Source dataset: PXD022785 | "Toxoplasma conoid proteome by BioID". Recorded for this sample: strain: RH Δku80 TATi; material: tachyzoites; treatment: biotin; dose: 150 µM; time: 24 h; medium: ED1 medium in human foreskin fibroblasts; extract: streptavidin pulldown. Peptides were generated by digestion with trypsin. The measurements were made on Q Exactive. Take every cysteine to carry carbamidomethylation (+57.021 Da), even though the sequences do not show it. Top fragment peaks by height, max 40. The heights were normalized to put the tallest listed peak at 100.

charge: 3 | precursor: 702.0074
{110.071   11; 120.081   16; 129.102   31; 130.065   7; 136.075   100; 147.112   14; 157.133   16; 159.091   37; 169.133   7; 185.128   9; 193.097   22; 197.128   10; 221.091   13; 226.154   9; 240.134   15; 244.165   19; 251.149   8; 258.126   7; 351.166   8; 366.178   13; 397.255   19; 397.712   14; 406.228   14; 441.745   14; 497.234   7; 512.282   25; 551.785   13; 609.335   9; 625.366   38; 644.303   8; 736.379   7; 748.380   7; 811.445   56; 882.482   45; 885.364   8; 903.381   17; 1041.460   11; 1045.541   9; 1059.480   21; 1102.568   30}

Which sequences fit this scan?
(pyro)-QKEQFSDGVGYAWIDHLK [confident, 99%]

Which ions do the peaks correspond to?
  110.071 imm H
  120.081 imm F
  129.102 y1-H2O
  136.075 imm Y
  147.112 y1
  159.091 imm W
  193.097 internal GY-CO
  221.091 internal GY
  240.134 b2
  251.149 internal HL
  351.166 b3-H2O
  366.178 internal IDH
  397.255 y3
  397.712 y6-NH3^2
  406.228 y6^2
  441.745 y7^2
  497.234 b4
  512.282 y4
  551.785 y9^2
  625.366 y5
  644.303 b5
  811.445 y6
  882.482 y7
  885.364 b8-H2O
  903.381 b8
  1041.460 b10-H2O
  1045.541 y8
  1059.480 b10
  1102.568 y9

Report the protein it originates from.
asparagine synthase (glutamine-hydrolyzing) (TGVEG_253430, B9PWN3), residues 480 to 497; it is shared, with other genes numbering 1.

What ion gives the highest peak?
m/z 136.075, ion imm Y, the immonium ion of tyrosine.

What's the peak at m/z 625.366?
The peak at m/z 625.366 is assigned to y5, which represents the last 5 residues (IDHLK), charge 1+.

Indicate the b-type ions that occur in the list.
b2, b4, b5, b8 and b10.